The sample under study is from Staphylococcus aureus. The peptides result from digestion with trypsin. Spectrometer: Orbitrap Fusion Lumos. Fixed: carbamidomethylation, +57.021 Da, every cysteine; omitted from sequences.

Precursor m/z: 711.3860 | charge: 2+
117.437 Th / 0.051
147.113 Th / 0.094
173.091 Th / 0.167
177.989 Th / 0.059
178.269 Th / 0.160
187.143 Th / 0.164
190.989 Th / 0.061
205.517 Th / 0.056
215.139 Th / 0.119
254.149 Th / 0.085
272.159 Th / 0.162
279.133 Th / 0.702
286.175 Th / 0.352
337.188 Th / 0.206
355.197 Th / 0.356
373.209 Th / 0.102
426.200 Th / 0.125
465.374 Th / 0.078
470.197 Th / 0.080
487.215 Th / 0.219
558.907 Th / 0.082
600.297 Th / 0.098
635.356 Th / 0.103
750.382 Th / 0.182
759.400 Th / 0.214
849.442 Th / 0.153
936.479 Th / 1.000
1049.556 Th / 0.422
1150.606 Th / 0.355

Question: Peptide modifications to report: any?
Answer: Yes, the peptide carries oxidation to kynurenine on W12.

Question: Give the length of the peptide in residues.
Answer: The peptide is 13 residues long.

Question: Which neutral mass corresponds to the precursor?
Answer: It is 1420.757 Da, since (m/z − 1.00728) × 2 gives that value.

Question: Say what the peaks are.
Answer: 147.11 y1, 187.14 internal LT-CO, 215.14 internal LT, 254.15 b3-H2O, 272.16 b3, 337.19 y2, 355.20 b4-H2O, 373.21 b4, 635.36 y5, 750.38 y6, 849.44 y7, 936.48 y8, 1049.56 y9, 1150.61 y10

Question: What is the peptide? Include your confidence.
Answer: TGLTISVDNAIW(kyn)K
Estimated probability: 0.90

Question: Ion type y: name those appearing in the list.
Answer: y1, y2, y5, y6, y7, y8, y9 and y10.

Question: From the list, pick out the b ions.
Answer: b3 and b4.

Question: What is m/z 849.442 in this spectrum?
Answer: The ion y7 accounts for m/z 849.442: the last 7 residues (VDNAIWK), charge 1+.